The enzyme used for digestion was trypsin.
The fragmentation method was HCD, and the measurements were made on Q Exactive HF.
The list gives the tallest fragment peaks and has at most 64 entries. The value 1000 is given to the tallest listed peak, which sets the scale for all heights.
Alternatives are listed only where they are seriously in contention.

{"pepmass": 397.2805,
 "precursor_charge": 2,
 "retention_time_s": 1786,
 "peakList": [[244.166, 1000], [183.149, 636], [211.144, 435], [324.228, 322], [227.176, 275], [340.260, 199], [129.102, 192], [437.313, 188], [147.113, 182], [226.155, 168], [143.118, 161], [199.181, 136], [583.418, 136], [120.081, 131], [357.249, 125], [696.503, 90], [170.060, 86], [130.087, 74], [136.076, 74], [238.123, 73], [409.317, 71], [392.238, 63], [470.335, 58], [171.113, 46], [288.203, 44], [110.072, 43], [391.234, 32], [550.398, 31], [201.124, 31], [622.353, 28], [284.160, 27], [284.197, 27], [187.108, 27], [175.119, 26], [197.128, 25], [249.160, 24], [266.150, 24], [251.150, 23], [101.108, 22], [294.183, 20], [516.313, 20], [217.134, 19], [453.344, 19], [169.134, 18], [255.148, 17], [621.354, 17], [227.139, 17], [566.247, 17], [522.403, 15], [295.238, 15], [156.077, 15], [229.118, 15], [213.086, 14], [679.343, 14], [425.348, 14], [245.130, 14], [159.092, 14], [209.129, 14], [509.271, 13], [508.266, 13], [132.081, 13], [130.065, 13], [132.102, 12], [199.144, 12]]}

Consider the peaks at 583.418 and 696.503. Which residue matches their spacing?
Observed 113.085, residue mass 113.084, matched to leucine or isoleucine (L/I).

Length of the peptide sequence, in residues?
Number of residues: 7.

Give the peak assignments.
[(244.166, "y2"), (183.149, "a2"), (211.144, "b2"), (324.228, "b3"), (227.176, "int LI"), (340.260, "int LII"), (129.102, "y1-H2O"), (437.313, "b4"), (147.113, "y1"), (226.155, "y2-H2O"), (199.181, "int LI-CO"), (583.418, "y5"), (357.249, "y3"), (696.503, "y6"), (130.087, "y1-NH3"), (409.317, "a4"), (470.335, "y4"), (550.398, "b5"), (101.108, "K immonium"), (453.344, "int LIII"), (227.139, "y2-NH3"), (522.403, "a5")]

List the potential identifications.
PLIIIPK
Probability correct: 0.99
Competing matches: none

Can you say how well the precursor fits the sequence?
Against the calculated m/z of 397.2809, the error is -1.1 ppm.